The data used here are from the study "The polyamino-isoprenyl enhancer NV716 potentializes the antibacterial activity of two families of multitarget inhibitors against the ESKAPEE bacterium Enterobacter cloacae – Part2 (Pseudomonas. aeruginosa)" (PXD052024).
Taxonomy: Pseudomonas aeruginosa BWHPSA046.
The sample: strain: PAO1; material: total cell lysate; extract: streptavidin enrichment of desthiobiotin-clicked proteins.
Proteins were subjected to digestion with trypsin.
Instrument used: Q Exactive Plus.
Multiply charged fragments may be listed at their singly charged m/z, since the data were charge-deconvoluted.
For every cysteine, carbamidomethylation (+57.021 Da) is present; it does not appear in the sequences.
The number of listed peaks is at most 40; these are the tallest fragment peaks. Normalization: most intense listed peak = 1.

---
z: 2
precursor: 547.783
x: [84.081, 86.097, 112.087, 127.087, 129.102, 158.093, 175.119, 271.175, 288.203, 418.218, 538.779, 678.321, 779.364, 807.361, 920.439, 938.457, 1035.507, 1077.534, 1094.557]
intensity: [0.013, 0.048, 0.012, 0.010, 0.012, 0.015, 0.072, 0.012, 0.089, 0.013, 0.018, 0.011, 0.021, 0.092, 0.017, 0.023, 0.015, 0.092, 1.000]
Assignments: 1094.557 -> p, 807.361 -> b7, 288.203 -> y2, 175.119 -> y1, 86.097 -> immonium L/I, 938.457 -> y8, 779.364 -> a7, 538.779 -> p-H2O²⁺, 920.439 -> b8, 158.093 -> y1-NH3, 112.087 -> immonium R-NH3, 271.175 -> y2-NH3, 678.321 -> b6
Leading candidate: RTESGFELR - 99%
Molecular formula: C46H75N15O16 | Calculated monoisotopic mass: 1093.5516 Da | Matched intensity: 90% | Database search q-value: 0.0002 | Protein match: Homoserine dehydrogenase (hom, P29365) | Protein positions: 252-260 | Stretches of unproven order: T2-F6